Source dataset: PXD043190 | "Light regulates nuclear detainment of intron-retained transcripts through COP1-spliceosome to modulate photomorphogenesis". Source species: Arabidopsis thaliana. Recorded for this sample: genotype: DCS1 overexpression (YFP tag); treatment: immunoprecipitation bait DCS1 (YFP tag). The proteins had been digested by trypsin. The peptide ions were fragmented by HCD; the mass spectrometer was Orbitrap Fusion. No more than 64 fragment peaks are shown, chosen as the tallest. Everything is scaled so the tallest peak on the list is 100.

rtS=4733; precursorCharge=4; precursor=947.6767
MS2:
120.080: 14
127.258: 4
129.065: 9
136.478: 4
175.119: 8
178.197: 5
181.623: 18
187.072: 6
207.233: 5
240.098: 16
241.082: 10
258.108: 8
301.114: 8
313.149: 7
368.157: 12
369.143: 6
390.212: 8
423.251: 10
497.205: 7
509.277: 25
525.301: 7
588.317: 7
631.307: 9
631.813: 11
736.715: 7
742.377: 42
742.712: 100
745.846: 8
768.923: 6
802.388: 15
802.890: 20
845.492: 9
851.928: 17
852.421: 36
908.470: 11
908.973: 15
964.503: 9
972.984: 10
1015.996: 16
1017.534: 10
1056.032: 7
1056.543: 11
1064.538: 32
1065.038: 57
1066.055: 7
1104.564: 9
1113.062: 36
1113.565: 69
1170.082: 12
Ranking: {"EQQEEGNEGFDGENPPSQIVINDEDGDRTVVNTR": "90%"}
Modified residues: none
Mass error: -1.7 ppm
Intensity explained: 84%
Bonds covered: 14 of 33
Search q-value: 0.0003
Observed mass: 3786.678 Da
Ion assignments: y1 at 175.119 | y3 at 390.212 | y7 at 845.492 | y7²⁺ at 423.251 | y9 at 1017.534 | y9²⁺ at 509.277 | y11²⁺ at 631.307 | y13²⁺ at 745.846 | y14²⁺ at 802.388 | y15²⁺ at 851.928 | y16²⁺ at 908.470 | y18²⁺ at 1015.996 | y19²⁺ at 1064.538 | y20²⁺ at 1113.062 | y20³⁺ at 742.377 | y21²⁺ at 1170.082 | b2 at 258.108 | y19-NH3²⁺ at 1056.032 | y20-NH3²⁺ at 1104.564 | b2-H2O at 240.098 | b2-NH3 at 241.082 | b3-H2O at 368.157 | b3-NH3 at 369.143 | b4-H2O at 497.205 | internal EG at 187.072 | internal EGN at 301.114 | internal PSQ at 313.149 | internal PSQIV at 525.301 | imm F at 120.080 | y11²⁺ iso1 at 631.813 | y20³⁺ iso1 at 742.712 | y14²⁺ iso1 at 802.890 | y16²⁺ iso1 at 908.973 | y19-NH3²⁺ iso1 at 1056.543 | y19²⁺ iso1 at 1065.038 | y20²⁺ iso1 at 1113.565